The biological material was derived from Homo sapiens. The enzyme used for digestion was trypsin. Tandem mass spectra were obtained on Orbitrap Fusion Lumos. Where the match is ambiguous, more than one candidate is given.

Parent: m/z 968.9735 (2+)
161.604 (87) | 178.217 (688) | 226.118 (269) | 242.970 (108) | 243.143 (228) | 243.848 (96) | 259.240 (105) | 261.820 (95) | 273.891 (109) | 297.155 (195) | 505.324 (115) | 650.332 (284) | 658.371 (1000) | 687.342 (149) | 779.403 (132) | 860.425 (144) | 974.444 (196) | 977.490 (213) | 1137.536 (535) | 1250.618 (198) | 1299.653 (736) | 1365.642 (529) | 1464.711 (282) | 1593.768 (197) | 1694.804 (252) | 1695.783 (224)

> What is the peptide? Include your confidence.
NKTEVDIYNSDPLIC[Carbamidomethyl]R (prob. 99%)

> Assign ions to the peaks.
226.118 (b2-NH3) | 243.143 (b2) | 658.371 (y5) | 860.425 (y7) | 1137.536 (y9) | 1250.618 (y10) | 1365.642 (y11) | 1464.711 (y12) | 1593.768 (y13) | 1694.804 (y14)

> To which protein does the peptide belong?
Monoglyceride lipase (MGLL, Q99685), residues 187 to 202.

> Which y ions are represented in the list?
y5, y7, y9, y10, y11, y12, y13 and y14.